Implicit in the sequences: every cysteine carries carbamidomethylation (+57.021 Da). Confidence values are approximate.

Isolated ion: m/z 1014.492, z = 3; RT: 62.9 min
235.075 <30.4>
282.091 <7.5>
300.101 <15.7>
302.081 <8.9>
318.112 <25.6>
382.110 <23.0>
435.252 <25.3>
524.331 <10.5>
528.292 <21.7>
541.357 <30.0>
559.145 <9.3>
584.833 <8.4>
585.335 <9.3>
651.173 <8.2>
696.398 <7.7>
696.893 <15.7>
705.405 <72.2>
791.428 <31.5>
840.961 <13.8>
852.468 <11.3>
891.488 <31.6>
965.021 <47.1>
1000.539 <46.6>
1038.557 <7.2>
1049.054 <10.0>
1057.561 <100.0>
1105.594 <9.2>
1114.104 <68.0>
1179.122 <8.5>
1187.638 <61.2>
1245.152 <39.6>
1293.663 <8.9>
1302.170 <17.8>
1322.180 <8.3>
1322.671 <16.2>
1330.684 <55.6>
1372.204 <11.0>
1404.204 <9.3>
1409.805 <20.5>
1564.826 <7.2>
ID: M(+15.99)SM(+15.99)GNDFLNAFTVGDQLLWGAAEPLRR
Probability correct: 98%
Elemental formula: C133H205N37O41S2
Calculated monoisotopic mass: 3040.4535 Da
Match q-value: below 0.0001
Protein: Aspartate-semialdehyde dehydrogenase (asd, B6EIH6)
Neutral mass: 3040.454 Da
Order taken from the database: M1-S2, G14-D15, Q16-L17, G20-E23, P24-R27
Peak assignments:
235.075 <30.4> <b(2)>
282.091 <7.5> <?>
300.101 <15.7> <?>
302.081 <8.9> <?>
318.112 <25.6> <b(3)-CH4SO>
382.110 <23.0> <b(3)>
435.252 <25.3> <y(8)^2>
524.331 <10.5> <y(4)-NH3>
528.292 <21.7> <y(9)^2>
541.357 <30.0> <y(4)>
559.145 <9.3> <?>
584.833 <8.4> <y(10)^2>
585.335 <9.3> <y(10)^2 13C>
651.173 <8.2> <b(6)-NH3>
696.398 <7.7> <y(12)-H2O^2>
696.893 <15.7> <y(12)-NH3^2>
705.405 <72.2> <y(12)^2>
791.428 <31.5> <y(14)^2>
840.961 <13.8> <y(15)^2>
852.468 <11.3> <y(8)-NH3>
891.488 <31.6> <y(16)^2>
965.021 <47.1> <y(17)^2>
1000.539 <46.6> <y(18)^2>
1038.557 <7.2> <y(9)-NH3>
1049.054 <10.0> <y(19)-NH3^2>
1057.561 <100.0> <y(19)^2>
1105.594 <9.2> <y(20)-NH3^2>
1114.104 <68.0> <y(20)^2>
1179.122 <8.5> <y(21)-NH3^2>
1187.638 <61.2> <y(21)^2>
1245.152 <39.6> <y(22)^2>
1293.663 <8.9> <y(23)-NH3^2>
1302.170 <17.8> <y(23)^2>
1322.180 <8.3> <y(24)-NH3^2>
1322.671 <16.2> <y(24)-NH3^2 13C>
1330.684 <55.6> <y(24)^2>
1372.204 <11.0> <y(25)-CH4SO^2>
1404.204 <9.3> <y(25)^2>
1409.805 <20.5> <y(12)>
1564.826 <7.2> <y(14)-NH3>

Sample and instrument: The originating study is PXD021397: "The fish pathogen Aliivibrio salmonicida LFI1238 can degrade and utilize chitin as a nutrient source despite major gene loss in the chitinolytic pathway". This sample is of Aliivibrio salmonicida LFI1238 origin. Sample conditions: strain: LFI1238; medium: minimal medium with 1% beta-chitin as sole carbon source; time: mid-exponential phase. Enzyme used for proteolysis: trypsin. Acquisition details: instrument Q Exactive, fragmentation HCD.